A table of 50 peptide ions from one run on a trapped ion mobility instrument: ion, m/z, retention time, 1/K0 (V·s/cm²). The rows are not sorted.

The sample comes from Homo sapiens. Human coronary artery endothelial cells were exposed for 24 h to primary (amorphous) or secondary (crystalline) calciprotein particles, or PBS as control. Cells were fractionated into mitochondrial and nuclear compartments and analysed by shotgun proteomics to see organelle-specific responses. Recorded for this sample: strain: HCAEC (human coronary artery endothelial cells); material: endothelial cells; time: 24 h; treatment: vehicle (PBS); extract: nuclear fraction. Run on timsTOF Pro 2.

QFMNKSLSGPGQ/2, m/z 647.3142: 16.9 min, 1/K0 0.914
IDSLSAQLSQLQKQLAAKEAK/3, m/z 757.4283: 39.0 min, 1/K0 1.023
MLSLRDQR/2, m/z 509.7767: 11.6 min, 1/K0 0.854
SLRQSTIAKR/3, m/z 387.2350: 7.5 min, 1/K0 0.721
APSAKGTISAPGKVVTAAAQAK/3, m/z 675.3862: 16.9 min, 1/K0 1.000
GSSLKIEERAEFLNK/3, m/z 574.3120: 20.8 min, 1/K0 0.835
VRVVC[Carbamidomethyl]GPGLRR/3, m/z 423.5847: 9.9 min, 1/K0 0.749
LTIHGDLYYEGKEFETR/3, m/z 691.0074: 26.7 min, 1/K0 0.942
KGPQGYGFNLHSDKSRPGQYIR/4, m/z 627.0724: 16.3 min, 1/K0 0.889
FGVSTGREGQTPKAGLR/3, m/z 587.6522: 13.1 min, 1/K0 0.882
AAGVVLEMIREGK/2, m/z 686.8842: 29.4 min, 1/K0 0.991
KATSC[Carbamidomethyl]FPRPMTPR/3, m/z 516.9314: 12.4 min, 1/K0 0.864
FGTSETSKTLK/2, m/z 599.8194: 9.5 min, 1/K0 0.930
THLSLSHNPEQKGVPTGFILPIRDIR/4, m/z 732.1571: 34.3 min, 1/K0 0.987
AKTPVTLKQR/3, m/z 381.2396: 8.0 min, 1/K0 0.766
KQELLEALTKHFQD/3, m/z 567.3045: 32.4 min, 1/K0 0.770
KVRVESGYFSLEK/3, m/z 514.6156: 18.5 min, 1/K0 0.824
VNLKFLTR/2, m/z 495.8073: 23.0 min, 1/K0 0.848
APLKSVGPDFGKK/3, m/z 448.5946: 12.5 min, 1/K0 0.735
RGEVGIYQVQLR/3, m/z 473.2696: 23.3 min, 1/K0 0.804
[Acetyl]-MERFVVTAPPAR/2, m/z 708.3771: 33.8 min, 1/K0 0.999
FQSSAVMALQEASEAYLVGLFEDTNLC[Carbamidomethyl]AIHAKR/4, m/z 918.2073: 53.0 min, 1/K0 1.067
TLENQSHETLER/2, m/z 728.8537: 9.5 min, 1/K0 1.011
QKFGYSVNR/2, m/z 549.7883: 10.3 min, 1/K0 0.876
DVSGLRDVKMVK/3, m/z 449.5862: 16.7 min, 1/K0 0.774
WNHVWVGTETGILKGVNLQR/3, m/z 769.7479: 37.1 min, 1/K0 1.034
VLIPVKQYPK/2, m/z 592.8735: 19.0 min, 1/K0 0.975
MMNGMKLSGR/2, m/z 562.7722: 12.6 min, 1/K0 0.898
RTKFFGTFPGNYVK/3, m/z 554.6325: 24.7 min, 1/K0 0.855
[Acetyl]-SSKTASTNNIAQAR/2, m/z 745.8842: 10.0 min, 1/K0 1.005
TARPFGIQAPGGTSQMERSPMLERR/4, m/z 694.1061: 25.2 min, 1/K0 0.949
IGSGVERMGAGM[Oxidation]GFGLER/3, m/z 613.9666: 24.8 min, 1/K0 0.818
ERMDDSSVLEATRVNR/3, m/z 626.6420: 18.5 min, 1/K0 0.877
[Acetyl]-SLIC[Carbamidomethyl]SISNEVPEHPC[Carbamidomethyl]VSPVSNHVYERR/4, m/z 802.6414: 38.3 min, 1/K0 0.881
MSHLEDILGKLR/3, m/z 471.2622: 32.6 min, 1/K0 0.796
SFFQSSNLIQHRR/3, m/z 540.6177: 18.8 min, 1/K0 0.805
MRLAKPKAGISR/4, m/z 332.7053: 8.8 min, 1/K0 0.693
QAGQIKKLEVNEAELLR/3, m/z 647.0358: 25.2 min, 1/K0 0.944
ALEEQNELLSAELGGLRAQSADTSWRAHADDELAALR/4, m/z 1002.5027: 43.8 min, 1/K0 1.138
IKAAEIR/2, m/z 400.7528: 8.7 min, 1/K0 0.767
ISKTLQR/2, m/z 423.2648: 7.6 min, 1/K0 0.796
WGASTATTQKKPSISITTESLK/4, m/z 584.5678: 23.2 min, 1/K0 0.867
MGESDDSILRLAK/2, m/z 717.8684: 26.5 min, 1/K0 1.022
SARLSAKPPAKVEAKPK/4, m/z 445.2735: 8.4 min, 1/K0 0.808
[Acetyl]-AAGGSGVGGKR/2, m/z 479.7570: 7.8 min, 1/K0 0.854
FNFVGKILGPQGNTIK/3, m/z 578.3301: 35.3 min, 1/K0 0.818
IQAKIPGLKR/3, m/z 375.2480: 14.0 min, 1/K0 0.739
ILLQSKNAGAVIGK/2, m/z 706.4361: 19.6 min, 1/K0 1.037
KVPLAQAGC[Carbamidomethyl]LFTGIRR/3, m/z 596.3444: 29.5 min, 1/K0 0.883
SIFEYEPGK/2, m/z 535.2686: 24.6 min, 1/K0 0.837